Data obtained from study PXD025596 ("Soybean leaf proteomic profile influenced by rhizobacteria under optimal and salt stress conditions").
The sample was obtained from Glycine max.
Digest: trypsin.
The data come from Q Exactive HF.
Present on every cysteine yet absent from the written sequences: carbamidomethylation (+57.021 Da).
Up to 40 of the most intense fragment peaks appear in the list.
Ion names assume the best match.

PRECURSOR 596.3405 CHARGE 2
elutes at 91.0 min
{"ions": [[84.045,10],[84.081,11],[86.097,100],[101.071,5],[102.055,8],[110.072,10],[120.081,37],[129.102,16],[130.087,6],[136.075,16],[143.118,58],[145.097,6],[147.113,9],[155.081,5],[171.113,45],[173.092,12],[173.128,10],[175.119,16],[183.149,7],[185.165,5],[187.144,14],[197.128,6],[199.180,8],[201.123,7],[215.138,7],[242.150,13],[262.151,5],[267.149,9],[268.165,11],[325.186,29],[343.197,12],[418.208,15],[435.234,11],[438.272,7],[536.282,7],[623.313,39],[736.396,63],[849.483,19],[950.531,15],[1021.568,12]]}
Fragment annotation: 86.097 immonium L/I, 136.075 immonium Y, 143.118 a2, 145.097 int AT-CO, 155.081 int AT-H2O, 171.113 b2, 173.092 int AT, 173.128 int IS-CO, 175.119 y1, 187.144 int TI-CO, 197.128 int TI-H2O, 201.123 int IS, 215.138 int TI, 242.150 b3, 325.186 b4-H2O, 343.197 b4, 418.208 y3-NH3, 435.234 y3, 438.272 b5-H2O, 536.282 y4, 623.313 y5, 736.396 y6, 849.483 y7, 950.531 y8, 1021.568 y9
Call: GIATIISTPYR
Match probability: 0.99
Other contenders: nothing close
Mods: none
Molecular formula: C54H90N14O16
Precursor mass error: +0.4 ppm
Share of listed intensity explained: 78%
Bond coverage: 8 of 10
Observed mass: 1190.666 Da